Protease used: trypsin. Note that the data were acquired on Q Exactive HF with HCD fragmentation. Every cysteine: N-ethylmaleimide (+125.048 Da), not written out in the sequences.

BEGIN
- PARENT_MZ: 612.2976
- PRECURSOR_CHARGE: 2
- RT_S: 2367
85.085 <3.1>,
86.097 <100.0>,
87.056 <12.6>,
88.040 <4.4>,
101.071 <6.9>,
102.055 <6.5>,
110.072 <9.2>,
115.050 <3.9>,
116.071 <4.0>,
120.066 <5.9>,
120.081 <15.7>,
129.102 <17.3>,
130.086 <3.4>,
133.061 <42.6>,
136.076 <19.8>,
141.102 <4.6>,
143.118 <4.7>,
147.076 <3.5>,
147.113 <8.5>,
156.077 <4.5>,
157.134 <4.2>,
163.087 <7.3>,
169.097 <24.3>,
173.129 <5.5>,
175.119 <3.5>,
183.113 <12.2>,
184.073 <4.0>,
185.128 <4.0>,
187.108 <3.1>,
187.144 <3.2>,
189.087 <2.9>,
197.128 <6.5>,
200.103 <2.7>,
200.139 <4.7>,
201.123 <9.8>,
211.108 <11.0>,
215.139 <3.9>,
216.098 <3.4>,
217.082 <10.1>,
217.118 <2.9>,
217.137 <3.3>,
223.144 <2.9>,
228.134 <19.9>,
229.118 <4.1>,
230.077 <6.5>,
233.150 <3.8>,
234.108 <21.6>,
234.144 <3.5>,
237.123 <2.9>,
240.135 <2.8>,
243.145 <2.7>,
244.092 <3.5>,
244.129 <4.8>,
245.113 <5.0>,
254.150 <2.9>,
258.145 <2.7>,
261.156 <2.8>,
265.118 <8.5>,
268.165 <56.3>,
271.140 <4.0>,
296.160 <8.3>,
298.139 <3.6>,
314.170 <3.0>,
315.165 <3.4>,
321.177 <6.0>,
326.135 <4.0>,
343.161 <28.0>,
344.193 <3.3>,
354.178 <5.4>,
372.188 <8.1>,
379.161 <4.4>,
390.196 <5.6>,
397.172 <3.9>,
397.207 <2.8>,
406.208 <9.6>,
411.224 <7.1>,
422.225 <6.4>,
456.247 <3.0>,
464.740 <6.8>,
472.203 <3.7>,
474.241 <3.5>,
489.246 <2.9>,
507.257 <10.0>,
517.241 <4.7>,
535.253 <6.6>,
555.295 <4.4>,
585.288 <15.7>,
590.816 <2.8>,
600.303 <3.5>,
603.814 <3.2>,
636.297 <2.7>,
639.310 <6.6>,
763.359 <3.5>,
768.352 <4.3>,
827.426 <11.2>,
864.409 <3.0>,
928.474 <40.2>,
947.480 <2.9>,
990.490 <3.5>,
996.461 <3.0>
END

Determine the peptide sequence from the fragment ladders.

The precursor sits at m/z 612.2976 with charge 2+, so the neutral mass is 1222.581 Da.

y ions in order from the C-terminus, measured from water plus a proton (19.018):
y1 133.061: +114.043 = N
y2 234.108: +101.047 = T
y3 397.172: +163.064 = Y
y? 639.310: +242.138 = possibly E + L/I, or K + N (order not shown)
y? 768.352: +129.042 = E
y? 996.461: +228.109 = possibly D + L/I, or E + V, or M + P (order not shown)
From the last y ion to the intact peptide (MH+): 227.13 = possibly A + R, or L/I + N, or Q + V (order not shown)

b series | from N-terminus | start H+ (1.007):
b2 228.134: +227.127 = possibly A + R, or L/I + N, or Q + V (order not shown)
b3 343.161: +115.027 = D
b4 456.247: +113.086 = L/I
b5 585.288: +129.041 = E
b? 827.426: +242.138 = possibly E + L/I, or K + N (order not shown)
b? 990.490: +163.064 = Y
Last b ion to MH+ minus water: 215.09 = possibly N + T, or Q + S (order not shown)

What the steps support is [gap 227.127]DLE[gap 242.138]YTN; they leave the rest open. L stands for leucine or isoleucine, which have the same mass.

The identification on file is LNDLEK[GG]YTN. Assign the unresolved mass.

Gap 227.127 -> LN (227.127)
Gap 242.138 -> K[GG] (242.138)
Whole peptide: calculated 1222.583 Da, measured 1222.581.

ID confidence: almost certain, 99%
Fragment matches: 86.097 Imm-L/I, 87.056 Imm-N, 88.040 Imm-D, 102.055 Imm-E, 115.050 y1-18, 133.061 y1, 136.076 Imm-Y, 200.139 a2, 211.108 b2-17, 216.098 y2-18, 217.082 y2-17, 228.134 b2, 234.108 y2, 315.165 a3, 326.135 b3-17, 343.161 b3, 379.161 y3-18, 397.172 y3, 456.247 b4, 472.203 internal NDLE, 489.246 internal K[GG]YT-18, 507.257 internal K[GG]YT, 517.241 internal EK[GG]Y-18, 535.253 internal EK[GG]Y, 585.288 b5, 600.303 internal DLEK[GG], 636.297 internal EK[GG]YT, 639.310 y4, 768.352 y5, 827.426 b6, 864.409 y6-17, 990.490 b7, 996.461 y7